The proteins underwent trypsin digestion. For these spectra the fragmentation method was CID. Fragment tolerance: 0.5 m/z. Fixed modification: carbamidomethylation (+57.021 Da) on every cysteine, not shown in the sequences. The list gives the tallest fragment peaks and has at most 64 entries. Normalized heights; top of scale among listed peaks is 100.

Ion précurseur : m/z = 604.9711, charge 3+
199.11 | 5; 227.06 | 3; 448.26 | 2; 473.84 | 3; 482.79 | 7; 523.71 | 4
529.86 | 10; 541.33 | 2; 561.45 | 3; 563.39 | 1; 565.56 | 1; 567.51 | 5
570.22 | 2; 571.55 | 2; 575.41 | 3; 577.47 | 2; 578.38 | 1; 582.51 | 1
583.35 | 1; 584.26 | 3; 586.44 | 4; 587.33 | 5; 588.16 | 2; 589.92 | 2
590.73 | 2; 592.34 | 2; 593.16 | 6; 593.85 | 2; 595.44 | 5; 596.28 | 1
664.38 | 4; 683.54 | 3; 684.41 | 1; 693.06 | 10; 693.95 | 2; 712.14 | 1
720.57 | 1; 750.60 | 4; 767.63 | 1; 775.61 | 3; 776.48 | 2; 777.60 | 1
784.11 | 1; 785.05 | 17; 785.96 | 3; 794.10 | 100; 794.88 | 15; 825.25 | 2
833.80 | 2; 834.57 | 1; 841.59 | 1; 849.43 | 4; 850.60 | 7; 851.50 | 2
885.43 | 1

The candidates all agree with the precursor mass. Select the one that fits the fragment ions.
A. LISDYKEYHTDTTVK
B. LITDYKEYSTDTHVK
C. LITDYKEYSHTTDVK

A, peptide LISDYKEYHTDTTVK.

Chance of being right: 99%
Matched peaks: 199.11 = a2, 227.06 = b2, 482.79 = y8 2+, 529.86 = y13 3+, 575.41 = b9 2+, 592.34 = b5, 664.38 = y6, 683.54 = b11 2+, 693.06 = y11 2+, 750.60 = y12 2+, 794.10 = y13 2+, 849.43 = b7, 850.60 = y14 2+